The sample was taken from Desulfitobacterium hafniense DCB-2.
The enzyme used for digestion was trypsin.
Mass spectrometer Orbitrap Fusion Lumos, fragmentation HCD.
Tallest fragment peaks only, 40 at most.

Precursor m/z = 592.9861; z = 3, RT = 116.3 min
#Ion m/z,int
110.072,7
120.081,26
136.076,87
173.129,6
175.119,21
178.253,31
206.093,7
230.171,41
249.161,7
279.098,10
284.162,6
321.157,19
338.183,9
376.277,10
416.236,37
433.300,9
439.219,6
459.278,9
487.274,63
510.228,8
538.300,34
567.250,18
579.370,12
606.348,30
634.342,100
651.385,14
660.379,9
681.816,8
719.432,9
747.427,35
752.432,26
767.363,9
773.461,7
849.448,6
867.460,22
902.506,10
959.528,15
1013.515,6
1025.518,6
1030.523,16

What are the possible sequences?
#1 [TMT6plex]-ADAFIYDTLSIYR - 99%

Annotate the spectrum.
imm(F) 120.081
imm(Y) 136.076
y1 175.119
tag ion 230.171
internal YD 279.098
y2-NH3 321.157
y2 338.183
b2 416.236
a3 459.278
b3 487.274
y4 538.300
a4 606.348
b4 634.342
y5 651.385
a5 719.432
b5 747.427
y6 752.432
y7-H2O 849.448
y7 867.460
b7 1025.518
y8 1030.523